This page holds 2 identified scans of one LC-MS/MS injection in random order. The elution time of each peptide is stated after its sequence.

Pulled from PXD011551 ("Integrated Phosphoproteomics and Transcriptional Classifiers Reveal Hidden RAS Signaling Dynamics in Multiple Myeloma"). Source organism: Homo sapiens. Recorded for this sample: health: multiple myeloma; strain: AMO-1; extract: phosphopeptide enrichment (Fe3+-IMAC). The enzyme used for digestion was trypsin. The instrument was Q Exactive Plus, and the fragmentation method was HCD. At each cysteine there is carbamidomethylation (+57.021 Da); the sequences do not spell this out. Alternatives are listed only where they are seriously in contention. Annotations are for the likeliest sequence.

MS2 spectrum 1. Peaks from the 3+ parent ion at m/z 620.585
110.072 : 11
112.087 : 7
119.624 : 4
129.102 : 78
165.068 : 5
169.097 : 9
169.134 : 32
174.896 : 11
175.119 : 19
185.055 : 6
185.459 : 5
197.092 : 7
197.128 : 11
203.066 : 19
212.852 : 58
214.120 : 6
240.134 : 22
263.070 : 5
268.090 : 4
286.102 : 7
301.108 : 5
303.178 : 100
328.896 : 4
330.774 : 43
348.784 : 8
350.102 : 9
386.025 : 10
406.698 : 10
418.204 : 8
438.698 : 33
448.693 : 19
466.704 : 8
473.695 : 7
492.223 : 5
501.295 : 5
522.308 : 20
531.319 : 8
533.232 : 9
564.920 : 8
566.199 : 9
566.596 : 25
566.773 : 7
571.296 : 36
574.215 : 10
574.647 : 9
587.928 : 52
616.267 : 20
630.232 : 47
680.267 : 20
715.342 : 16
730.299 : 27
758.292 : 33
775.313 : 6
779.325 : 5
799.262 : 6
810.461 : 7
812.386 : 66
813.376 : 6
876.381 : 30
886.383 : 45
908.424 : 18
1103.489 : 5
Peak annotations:
mz,ion
175.12,y1 +R
303.18,y2 +Q
418.20,y3 +D
533.23,y4 +D
680.27,y5 +M(ox)
876.38,y7 +PV
438.70,y7^2+
566.77,y9^2+ +QK
564.92,y13^3+
616.27,y5-CH4SO
812.39,y7-CH4SO
406.70,y7-CH4SO^2+
630.23,b5-H3PO4
758.29,b6-H3PO4
886.38,b7-H3PO4
492.22,b8-H3PO4^2+
730.30,b12-H3PO4^2+
587.93,prec-H3PO4^3+
574.22,int. PVM(ox)DD
112.09,Imm-R-NH3
What it could be:
  S(ph)CREDQKPVM(ox)DDQR (99%)
RT (min): 27.8

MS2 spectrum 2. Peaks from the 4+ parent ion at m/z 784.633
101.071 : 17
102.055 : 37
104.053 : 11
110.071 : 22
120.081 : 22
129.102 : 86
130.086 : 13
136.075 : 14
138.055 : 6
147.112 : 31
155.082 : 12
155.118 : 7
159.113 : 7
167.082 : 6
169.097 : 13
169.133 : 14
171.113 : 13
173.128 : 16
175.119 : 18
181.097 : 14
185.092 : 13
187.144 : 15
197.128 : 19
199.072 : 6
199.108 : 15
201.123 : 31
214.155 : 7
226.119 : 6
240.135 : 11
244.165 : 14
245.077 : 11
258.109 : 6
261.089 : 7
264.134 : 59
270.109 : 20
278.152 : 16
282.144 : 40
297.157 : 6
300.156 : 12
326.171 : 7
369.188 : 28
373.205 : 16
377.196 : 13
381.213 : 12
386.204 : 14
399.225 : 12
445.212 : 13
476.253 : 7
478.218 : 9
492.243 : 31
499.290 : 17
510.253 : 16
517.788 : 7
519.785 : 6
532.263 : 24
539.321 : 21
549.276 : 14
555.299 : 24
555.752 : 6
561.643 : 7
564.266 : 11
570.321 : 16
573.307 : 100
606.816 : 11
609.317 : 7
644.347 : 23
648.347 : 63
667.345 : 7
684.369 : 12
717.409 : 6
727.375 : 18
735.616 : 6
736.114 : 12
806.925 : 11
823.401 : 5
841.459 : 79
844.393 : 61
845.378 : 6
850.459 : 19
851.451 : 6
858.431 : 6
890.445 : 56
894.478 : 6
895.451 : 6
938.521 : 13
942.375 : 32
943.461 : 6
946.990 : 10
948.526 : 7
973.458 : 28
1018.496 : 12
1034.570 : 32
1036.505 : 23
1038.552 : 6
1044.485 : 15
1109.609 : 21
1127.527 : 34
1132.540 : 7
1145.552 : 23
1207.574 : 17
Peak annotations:
mz,ion
147.11,y1 +K
278.15,y2 +M
476.25,y4 +PT
573.31,y5 +P
644.35,y6 +A
1132.54,y10
386.20,b3 +KQE
499.29,b4 +L
570.32,b5 +A
684.37,b6 +N
858.43,b8 +SS
973.46,b9 +D
1044.49,b10 +A
1145.55,b11 +T
129.10,y1-H2O
130.09,y1-NH3
181.10,y3-H2O^2+
555.30,y5-H2O
727.38,y7-H3PO4
1034.57,y10-H3PO4
517.79,y10-H3PO4^2+
890.45,y16-H3PO4^2+
946.99,y17-H3PO4^2+
240.14,b2-NH3
185.09,b3-NH3^2+
667.35,b6-NH3
377.20,b7-H2O^2+
1127.53,b11-H2O
564.27,b11-H2O^2+
326.17,int. LPD
369.19,int. PDR
101.07,Imm-Q
102.06,Imm-E
104.05,Imm-M
What it could be:
  KQELANSSDATLPDRPLS(ph)PPLT(ph)APPTMK (90%)
RT (min): 182.8